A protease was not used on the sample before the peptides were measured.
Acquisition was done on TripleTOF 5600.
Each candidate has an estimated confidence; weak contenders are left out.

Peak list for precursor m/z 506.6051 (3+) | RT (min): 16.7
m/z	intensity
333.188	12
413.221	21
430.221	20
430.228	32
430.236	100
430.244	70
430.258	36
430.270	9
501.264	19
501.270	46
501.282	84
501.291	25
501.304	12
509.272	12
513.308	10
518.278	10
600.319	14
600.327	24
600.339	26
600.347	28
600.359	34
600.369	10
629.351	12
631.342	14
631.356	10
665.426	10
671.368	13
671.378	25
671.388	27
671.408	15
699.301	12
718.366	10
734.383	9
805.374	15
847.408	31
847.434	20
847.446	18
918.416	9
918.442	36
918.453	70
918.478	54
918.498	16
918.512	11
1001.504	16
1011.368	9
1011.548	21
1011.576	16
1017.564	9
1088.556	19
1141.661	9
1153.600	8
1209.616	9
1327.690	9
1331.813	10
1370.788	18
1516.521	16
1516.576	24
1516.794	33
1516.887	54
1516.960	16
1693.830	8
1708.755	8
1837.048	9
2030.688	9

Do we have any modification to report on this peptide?
Yes, the peptide carries oxidation on M1.

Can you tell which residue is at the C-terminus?
Arginine, R.

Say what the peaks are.
333.188 y3; 413.221 y4-NH3; 430.244 y4; 501.282 y5; 509.272 b9(2+); 600.347 y6; 631.342 b5; 671.388 y7; 718.366 b6; 847.434 b7; 918.453 b8; 1088.556 b10; 1370.788 y13

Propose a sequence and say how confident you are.
M(ox)KLEISEAVAPGTR (99%)

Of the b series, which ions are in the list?
b5, b6, b7, b8, b9 and b10.

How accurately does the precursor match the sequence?
The calculated m/z comes out at 506.6046, for an error of +1.0 ppm.

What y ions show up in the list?
y3, y4, y5, y6, y7 and y13.